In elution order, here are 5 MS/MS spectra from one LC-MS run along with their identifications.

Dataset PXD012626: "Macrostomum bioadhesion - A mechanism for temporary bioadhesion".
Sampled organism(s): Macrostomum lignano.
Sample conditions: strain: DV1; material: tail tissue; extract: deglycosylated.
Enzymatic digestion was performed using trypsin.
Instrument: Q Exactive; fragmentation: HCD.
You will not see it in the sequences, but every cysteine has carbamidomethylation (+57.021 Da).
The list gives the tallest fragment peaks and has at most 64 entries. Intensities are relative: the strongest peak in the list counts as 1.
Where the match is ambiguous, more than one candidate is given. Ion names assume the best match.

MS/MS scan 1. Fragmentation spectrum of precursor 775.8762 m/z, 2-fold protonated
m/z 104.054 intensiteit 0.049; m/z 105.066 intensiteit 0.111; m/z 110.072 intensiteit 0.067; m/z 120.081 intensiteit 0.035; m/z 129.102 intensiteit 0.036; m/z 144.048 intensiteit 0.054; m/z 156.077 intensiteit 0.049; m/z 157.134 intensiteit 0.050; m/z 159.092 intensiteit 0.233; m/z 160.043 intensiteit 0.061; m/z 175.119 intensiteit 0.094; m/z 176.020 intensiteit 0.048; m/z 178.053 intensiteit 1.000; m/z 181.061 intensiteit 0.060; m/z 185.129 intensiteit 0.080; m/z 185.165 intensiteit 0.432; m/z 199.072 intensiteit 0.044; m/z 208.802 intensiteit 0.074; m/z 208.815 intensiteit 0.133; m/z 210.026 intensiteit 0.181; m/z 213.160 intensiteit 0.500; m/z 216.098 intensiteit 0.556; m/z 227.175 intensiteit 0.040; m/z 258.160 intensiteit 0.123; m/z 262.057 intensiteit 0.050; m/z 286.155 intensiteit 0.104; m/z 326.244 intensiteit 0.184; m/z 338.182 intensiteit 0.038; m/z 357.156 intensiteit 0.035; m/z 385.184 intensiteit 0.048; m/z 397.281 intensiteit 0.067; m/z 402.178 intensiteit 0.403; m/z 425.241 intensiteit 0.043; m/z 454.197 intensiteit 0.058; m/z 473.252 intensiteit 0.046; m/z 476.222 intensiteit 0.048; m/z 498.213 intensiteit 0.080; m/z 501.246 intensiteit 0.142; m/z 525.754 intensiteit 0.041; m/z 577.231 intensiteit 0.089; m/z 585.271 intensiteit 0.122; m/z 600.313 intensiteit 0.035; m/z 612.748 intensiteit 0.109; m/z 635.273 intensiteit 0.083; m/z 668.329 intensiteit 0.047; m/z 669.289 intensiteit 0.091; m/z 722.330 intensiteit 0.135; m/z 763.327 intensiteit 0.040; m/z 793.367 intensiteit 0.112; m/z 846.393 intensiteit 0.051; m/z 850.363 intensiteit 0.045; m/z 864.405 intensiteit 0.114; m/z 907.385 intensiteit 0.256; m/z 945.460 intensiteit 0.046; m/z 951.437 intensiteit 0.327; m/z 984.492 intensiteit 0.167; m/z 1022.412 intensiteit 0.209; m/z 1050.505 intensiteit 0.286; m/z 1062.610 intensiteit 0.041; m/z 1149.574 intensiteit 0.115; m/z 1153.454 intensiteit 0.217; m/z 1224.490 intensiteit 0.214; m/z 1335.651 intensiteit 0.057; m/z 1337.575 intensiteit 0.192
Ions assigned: [(175.119, "y(1) +R"), (338.182, "y(2) +Y"), (498.213, "y(3) +C"), (635.273, "y(4) +H"), (763.327, "y(5) +Q"), (850.363, "y(6) +S"), (907.385, "y(7) +G"), (454.197, "y(7)^2+"), (1022.412, "y(8) +D"), (1153.454, "y(9) +M"), (577.231, "y(9)^2+"), (1224.490, "y(10) +A"), (612.748, "y(10)^2+"), (1337.575, "y(11) +L"), (669.289, "y(11)^2+"), (213.160, "b(2) +VI"), (326.244, "b(3) +L"), (397.281, "b(4) +A"), (185.165, "a(2)"), (104.054, "Imm-M"), (110.072, "Imm-H")]
Matches:
* VILAMDGSQHCYR isolated at M+1 0.90

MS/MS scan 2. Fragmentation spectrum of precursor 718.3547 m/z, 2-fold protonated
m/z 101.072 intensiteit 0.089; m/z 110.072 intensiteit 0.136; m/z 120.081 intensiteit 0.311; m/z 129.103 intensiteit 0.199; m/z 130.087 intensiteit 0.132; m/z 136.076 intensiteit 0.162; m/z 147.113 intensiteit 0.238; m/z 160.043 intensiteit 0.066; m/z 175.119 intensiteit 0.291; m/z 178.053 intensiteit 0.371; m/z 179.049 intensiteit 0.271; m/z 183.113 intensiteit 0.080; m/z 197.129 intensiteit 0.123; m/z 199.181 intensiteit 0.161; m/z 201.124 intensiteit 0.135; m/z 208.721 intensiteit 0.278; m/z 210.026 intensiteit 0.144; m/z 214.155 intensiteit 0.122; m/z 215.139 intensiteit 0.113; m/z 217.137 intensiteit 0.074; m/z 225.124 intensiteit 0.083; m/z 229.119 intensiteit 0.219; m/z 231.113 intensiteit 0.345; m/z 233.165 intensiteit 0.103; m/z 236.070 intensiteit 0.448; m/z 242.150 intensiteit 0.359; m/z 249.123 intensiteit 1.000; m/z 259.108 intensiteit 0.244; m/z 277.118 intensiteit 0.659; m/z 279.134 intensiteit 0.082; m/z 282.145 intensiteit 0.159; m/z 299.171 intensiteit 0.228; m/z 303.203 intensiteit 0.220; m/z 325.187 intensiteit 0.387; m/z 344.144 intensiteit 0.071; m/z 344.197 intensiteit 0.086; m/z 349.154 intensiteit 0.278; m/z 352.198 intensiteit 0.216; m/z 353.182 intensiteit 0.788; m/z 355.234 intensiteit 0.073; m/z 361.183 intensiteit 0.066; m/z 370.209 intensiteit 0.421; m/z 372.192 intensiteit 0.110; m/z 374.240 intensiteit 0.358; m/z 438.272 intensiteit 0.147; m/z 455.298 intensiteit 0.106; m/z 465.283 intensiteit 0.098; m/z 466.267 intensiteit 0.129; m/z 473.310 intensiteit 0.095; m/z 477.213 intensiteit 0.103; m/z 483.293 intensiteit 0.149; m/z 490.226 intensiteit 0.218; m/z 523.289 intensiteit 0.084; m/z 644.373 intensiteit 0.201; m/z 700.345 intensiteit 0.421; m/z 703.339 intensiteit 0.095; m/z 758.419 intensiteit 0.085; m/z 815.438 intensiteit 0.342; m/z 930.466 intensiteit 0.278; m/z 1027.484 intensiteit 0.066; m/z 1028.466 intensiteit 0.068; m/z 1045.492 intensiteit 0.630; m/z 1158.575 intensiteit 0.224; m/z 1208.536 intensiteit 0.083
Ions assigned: [(147.113, "y(1) +K"), (303.203, "y(3) +GV"), (374.240, "y(4) +A"), (473.310, "y(5) +V"), (644.373, "y(7) +GN"), (758.419, "y(8) +N"), (815.438, "y(9) +G"), (930.466, "y(10) +D"), (1045.492, "y(11) +D"), (1158.575, "y(12) +I"), (277.118, "b(2) +EF"), (129.103, "y(1)-H2O"), (130.087, "y(1)-NH3"), (1027.484, "y(11)-H2O"), (1028.466, "y(11)-NH3"), (259.108, "b(2)-H2O"), (372.192, "b(3)-H2O"), (249.123, "a(2)"), (344.144, "internal-IDD"), (120.081, "Imm-F")]
Matches:
* EFIDDGNGNVAGVK isolated at M+1 0.90

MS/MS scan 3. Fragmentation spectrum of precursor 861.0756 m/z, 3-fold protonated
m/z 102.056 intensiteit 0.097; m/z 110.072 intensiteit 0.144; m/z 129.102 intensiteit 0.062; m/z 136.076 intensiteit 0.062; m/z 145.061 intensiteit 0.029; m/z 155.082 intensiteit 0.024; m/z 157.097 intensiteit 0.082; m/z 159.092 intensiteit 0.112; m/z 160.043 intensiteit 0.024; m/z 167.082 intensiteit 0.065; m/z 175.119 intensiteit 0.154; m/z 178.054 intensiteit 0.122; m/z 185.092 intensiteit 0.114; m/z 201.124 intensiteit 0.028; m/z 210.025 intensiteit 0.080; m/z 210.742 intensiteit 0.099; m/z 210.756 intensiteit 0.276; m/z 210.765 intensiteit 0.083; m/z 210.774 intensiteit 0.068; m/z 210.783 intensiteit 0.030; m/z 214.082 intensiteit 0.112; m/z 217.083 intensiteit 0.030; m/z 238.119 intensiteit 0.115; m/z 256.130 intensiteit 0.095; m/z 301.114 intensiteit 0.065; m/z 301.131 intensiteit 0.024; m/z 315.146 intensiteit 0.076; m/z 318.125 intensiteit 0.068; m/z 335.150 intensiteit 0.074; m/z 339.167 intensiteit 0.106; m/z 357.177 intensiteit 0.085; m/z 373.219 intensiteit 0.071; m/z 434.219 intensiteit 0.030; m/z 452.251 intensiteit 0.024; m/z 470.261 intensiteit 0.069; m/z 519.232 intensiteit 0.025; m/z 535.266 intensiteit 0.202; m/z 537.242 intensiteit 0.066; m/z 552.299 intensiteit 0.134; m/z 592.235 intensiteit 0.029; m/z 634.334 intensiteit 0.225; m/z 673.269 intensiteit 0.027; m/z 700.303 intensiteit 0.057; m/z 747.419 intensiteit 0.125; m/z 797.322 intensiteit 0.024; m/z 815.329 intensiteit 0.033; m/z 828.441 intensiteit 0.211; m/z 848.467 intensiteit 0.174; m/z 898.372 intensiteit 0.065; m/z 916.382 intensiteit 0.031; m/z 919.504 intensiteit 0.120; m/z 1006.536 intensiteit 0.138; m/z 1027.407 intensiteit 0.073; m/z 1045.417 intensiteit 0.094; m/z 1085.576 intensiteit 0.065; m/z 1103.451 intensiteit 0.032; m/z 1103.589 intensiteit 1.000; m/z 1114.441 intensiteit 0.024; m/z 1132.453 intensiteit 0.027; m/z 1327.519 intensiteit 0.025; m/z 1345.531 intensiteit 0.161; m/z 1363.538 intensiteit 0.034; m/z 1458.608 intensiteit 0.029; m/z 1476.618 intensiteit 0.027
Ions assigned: [(175.119, "y(1) +R"), (335.150, "y(2) +C"), (434.219, "y(3) +V"), (535.266, "y(4) +T"), (634.334, "y(5) +V"), (747.419, "y(6) +L"), (848.467, "y(7) +T"), (919.504, "y(8) +A"), (1006.536, "y(9) +S"), (1103.589, "y(10) +P"), (552.299, "y(10)^2+"), (537.242, "b(5)"), (700.303, "b(6) +Y"), (815.329, "b(7) +D"), (916.382, "b(8) +T"), (1045.417, "b(9) +E"), (1132.453, "b(10) +S"), (1363.538, "b(13) +SGS"), (1476.618, "b(14) +L"), (318.125, "y(2)-NH3"), (1085.576, "y(10)-H2O"), (519.232, "b(5)-H2O"), (797.322, "b(7)-H2O"), (898.372, "b(8)-H2O"), (1027.407, "b(9)-H2O"), (1114.441, "b(10)-H2O"), (1345.531, "b(13)-H2O"), (673.269, "b(13)-H2O^2+"), (1458.608, "b(14)-H2O"), (102.056, "a(1)"), (145.061, "internal-SG"), (157.097, "internal-PS-CO"), (167.082, "internal-PS-H2O"), (185.092, "internal-PS"), (201.124, "internal-SL"), (217.083, "internal-DT"), (238.119, "internal-PSA-H2O"), (256.130, "internal-PSA"), (301.131, "internal-HY"), (357.177, "internal-PSAT"), (470.261, "internal-PSATL"), (110.072, "Imm-H"), (136.076, "Imm-Y")]
Matches:
* EAAQHYDTESSGSLPSATLVTVCR isolated at M+2 0.99

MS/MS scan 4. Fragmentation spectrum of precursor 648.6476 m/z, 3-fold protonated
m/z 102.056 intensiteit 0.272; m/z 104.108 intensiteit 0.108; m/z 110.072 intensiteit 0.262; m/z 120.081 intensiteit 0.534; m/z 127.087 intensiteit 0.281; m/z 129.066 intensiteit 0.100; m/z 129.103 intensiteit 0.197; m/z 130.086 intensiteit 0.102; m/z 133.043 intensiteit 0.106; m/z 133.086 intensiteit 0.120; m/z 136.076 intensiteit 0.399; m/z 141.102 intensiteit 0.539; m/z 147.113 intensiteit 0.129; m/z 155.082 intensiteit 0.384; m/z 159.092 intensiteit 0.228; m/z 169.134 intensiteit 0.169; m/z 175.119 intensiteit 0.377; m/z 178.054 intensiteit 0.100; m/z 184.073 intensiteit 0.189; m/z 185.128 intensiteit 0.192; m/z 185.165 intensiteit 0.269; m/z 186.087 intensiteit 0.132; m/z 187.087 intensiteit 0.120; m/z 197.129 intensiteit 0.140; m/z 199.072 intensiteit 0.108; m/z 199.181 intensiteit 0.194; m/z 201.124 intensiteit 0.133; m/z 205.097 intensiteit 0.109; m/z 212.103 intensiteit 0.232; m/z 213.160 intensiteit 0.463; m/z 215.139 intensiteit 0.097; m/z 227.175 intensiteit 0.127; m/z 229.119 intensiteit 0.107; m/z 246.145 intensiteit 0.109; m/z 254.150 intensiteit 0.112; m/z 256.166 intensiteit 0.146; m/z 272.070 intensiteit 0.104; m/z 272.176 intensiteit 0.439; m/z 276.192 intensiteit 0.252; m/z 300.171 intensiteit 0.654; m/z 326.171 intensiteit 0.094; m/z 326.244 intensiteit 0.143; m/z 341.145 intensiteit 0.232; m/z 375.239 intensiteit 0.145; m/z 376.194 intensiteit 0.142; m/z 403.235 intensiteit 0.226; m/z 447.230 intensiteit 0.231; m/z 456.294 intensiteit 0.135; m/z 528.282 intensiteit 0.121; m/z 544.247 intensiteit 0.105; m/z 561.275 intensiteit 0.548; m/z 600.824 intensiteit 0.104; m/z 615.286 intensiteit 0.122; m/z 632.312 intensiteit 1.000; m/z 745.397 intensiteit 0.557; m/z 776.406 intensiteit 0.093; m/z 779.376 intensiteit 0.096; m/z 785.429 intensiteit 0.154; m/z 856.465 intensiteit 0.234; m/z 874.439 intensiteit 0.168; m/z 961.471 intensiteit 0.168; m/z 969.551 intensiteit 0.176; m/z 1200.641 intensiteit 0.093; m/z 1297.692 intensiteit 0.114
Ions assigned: [(175.119, "y(1) +R"), (376.194, "y(3) +NS"), (447.230, "y(4) +A"), (561.275, "y(5) +N"), (632.312, "y(6) +A"), (745.397, "y(7) +I"), (874.439, "y(8) +E"), (961.471, "y(9) +S"), (300.171, "b(2) +IW"), (528.282, "b(4) +LD"), (544.247, "y(5)-NH3"), (615.286, "y(6)-NH3"), (272.176, "a(2)"), (326.171, "internal-LDP"), (341.145, "internal-PNE"), (102.056, "Imm-E"), (159.092, "Imm-W")]
Matches:
* IWLDPNENSEIANANSR isolated at M+1 0.98

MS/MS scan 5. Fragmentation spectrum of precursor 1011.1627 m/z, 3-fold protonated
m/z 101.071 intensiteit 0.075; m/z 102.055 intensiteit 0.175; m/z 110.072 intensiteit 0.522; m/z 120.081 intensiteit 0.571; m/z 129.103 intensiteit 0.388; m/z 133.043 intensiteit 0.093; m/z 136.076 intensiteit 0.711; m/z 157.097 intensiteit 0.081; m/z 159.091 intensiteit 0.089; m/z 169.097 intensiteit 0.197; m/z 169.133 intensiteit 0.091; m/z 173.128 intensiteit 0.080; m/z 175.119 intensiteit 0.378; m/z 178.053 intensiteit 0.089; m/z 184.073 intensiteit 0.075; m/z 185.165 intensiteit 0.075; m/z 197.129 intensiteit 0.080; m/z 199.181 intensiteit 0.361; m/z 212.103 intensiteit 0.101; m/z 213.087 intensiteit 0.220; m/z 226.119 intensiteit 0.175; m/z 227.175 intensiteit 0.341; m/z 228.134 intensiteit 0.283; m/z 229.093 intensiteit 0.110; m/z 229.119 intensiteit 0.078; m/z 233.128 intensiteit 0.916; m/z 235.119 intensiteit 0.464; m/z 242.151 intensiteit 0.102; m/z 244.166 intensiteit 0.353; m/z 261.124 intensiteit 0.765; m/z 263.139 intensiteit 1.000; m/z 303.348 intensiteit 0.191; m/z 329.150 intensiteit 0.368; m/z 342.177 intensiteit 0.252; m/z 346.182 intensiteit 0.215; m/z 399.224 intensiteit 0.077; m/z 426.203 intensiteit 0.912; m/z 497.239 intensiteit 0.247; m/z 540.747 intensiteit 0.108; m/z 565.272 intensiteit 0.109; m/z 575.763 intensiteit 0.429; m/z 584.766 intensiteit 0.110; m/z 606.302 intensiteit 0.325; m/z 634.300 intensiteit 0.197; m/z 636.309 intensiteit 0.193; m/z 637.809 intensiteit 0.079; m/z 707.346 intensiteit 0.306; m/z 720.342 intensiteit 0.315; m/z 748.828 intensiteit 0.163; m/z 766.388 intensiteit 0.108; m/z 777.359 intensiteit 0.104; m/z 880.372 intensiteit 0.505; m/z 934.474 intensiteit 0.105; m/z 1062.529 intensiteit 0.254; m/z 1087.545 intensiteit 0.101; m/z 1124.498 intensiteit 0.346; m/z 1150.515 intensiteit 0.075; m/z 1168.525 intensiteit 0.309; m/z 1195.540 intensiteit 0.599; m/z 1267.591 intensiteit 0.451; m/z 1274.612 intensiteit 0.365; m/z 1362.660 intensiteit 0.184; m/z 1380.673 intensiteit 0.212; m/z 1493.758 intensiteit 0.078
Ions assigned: [(175.119, "y(1) +R"), (346.182, "y(3) +GN"), (606.302, "y(5) +PY"), (720.342, "y(6) +N"), (880.372, "y(7) +C"), (1124.498, "y(9) +LM"), (1195.540, "y(10) +A"), (235.119, "b(2) +HP"), (212.103, "b(4)^2+ +TS"), (766.388, "b(7) +PFV"), (1168.525, "b(11)"), (584.766, "b(11)^2+"), (1267.591, "b(12) +V"), (634.300, "b(12)^2+"), (1380.673, "b(13) +I"), (1493.758, "b(14) +I"), (1150.515, "b(11)-H2O"), (575.763, "b(11)-H2O^2+"), (1362.660, "b(13)-H2O"), (199.181, "internal-II-CO"), (227.175, "internal-II"), (228.134, "internal-IN"), (229.093, "internal-NN"), (233.128, "internal-PY-CO"), (261.124, "internal-PY"), (342.177, "internal-INN"), (110.072, "Imm-H"), (120.081, "Imm-F"), (133.043, "Imm-C(cam)"), (136.076, "Imm-Y")]
Matches:
* HPTSPFVDDTAVIINNIALMCNPYGNR isolated at M+2 0.98